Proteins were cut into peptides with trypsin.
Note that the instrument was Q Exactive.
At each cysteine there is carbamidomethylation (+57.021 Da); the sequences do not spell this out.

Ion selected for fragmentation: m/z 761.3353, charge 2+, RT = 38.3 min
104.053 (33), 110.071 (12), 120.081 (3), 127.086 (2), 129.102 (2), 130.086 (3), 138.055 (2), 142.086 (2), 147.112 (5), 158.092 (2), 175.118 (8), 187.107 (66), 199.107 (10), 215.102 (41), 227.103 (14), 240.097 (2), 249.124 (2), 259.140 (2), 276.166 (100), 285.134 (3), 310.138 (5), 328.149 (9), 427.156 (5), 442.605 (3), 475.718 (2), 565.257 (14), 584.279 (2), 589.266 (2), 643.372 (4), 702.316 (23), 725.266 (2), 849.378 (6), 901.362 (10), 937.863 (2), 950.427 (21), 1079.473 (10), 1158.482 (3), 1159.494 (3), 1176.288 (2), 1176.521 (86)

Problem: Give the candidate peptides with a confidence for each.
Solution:
1. DVMPETFHSSDTR (prob. 99%)

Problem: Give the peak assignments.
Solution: 175.118 [y1 +R], 276.166 [y2 +T], 565.257 [y5 +SSD], 702.316 [y6 +H], 849.378 [y7 +F], 950.427 [y8 +T], 475.718 [y8^2], 1079.473 [y9 +E], 1176.521 [y10 +P], 215.102 [b2 +DV], 158.092 [y1-NH3], 259.140 [y2-NH3], 1159.494 [y10-NH3], 187.107 [a2], 199.107 [PE-CO internal], 227.103 [PE internal], 249.124 [TF internal], 285.134 [FH internal], 310.138 [PET-H2O internal], 328.149 [PET internal], 427.156 [HSSD internal], 104.053 [Imm-M], 110.071 [Imm-H], 120.081 [Imm-F]

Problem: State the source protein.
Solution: Aminopeptidase (HMPREF9195_01601, A0AA87NSB9, Treponema medium), residues 156 to 168.

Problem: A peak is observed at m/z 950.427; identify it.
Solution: The peak at m/z 950.427 is the ion y8, which here means the last 8 residues (TFHSSDTR), charge 1+.

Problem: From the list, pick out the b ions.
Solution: b2.